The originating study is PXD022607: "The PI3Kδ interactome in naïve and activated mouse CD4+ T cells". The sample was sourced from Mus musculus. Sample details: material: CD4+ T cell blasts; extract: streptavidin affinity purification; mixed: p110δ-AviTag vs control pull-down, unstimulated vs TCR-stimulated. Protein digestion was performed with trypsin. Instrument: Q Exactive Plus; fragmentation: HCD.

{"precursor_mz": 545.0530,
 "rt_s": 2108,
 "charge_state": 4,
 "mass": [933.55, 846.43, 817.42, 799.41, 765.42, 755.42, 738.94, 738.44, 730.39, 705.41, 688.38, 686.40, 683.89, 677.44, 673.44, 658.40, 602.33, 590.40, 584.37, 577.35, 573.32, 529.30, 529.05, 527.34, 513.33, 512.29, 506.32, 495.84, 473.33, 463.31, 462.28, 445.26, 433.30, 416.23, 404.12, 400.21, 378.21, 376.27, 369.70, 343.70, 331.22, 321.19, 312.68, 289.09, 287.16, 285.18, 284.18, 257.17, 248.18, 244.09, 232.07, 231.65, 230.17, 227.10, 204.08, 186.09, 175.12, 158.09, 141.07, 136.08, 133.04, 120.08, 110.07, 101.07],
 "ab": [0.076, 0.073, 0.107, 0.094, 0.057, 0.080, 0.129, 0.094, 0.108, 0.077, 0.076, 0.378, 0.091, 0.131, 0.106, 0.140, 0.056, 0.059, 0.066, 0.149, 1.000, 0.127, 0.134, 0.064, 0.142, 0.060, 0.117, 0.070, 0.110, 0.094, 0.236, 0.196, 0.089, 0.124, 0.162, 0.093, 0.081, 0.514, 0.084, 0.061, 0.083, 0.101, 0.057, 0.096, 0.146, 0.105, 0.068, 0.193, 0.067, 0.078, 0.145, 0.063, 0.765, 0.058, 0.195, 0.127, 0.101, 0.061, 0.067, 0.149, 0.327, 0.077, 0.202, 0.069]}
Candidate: [TMT6plex]-VQNM[Oxidation]K[TMT6plex]PEEYAHK[TMT6plex]
Chance of being right: 50%
Other candidates: none found
Neutral mass: 2176.183 Da
Peak assignments: 101.07 imm Q | 110.07 imm H | 136.08 imm Y | 230.17 tag ion | 257.17 y2^2+ | 284.18 y3-17^2+ | 376.27 y1 | 513.33 y2 | 529.05 parent-64^4+ | 529.30 parent-64^4+ M+1 | 584.37 y3